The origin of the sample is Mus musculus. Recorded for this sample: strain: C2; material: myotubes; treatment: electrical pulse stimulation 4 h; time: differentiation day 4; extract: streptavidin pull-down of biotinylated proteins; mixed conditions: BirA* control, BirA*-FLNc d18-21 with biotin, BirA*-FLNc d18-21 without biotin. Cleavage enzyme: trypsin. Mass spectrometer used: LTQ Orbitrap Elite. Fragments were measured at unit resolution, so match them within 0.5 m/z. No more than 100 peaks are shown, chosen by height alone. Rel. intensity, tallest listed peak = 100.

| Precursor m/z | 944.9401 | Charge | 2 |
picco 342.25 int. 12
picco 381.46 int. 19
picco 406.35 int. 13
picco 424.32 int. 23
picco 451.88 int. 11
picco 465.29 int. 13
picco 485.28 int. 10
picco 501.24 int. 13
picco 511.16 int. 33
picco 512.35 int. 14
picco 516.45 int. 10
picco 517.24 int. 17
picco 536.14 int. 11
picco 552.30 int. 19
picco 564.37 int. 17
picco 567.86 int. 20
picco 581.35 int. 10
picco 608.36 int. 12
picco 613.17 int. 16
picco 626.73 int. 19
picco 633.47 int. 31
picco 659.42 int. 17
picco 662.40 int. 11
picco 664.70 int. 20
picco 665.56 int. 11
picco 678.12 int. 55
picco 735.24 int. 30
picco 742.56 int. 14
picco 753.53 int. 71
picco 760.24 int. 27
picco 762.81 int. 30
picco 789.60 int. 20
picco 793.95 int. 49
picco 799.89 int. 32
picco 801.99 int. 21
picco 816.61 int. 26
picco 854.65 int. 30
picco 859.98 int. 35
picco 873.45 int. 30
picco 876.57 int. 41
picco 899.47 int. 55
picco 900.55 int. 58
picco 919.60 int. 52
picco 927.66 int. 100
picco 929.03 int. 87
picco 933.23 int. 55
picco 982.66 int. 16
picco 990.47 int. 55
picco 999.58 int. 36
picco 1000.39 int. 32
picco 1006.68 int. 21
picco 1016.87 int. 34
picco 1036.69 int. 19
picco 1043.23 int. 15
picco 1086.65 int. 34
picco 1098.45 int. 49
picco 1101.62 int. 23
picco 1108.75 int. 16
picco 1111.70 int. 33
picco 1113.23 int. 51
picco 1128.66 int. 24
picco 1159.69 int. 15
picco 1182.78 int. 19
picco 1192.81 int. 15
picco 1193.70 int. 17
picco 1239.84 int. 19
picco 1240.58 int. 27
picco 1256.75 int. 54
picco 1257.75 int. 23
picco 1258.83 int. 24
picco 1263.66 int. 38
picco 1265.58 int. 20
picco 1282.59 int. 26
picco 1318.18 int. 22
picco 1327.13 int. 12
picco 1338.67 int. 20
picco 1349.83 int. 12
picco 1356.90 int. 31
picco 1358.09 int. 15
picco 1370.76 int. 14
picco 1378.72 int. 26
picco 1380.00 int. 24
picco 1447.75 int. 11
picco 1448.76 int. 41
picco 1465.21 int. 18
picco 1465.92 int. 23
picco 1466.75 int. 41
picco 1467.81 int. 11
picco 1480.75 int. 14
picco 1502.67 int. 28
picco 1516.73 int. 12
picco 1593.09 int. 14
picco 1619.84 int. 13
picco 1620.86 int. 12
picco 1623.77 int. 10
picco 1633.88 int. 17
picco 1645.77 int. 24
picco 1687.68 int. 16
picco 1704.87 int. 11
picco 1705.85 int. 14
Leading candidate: DDGVFVQEVM(ox)QNSPAAR(+10)
Confidence in the match: confident, 99%
Mods: oxidation on M10 and a heavy SILAC label on R17 | Elemental formula: C72[13C]6H123N19[15N]4O29S | Theoretical neutral mass: 1887.8660 Da | Precursor mass error: -0.2 ppm | Share of listed intensity explained: 18% | Cleavages seen: 9 of 16 | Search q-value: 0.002 | Protein match: AHNAK nucleoprotein (Ahnak, E9Q616) | Position in protein: 30-46 | Species: Mus musculus
Ion assignments:
- 406.35: y4-H2O
- 424.32: y4
- 608.36: y6-NH3
- 633.47: b6
- 753.53: y7
- 873.45: b8-NH3
- 900.55: y8
- 999.58: y9
- 1128.66: y10
- 1256.75: y11
- 1257.75: y11 isotope
- 1378.72: b12
- 1447.75: b13-H2O
- 1633.88: b15
- 1704.87: b16
- 1705.85: b16 isotope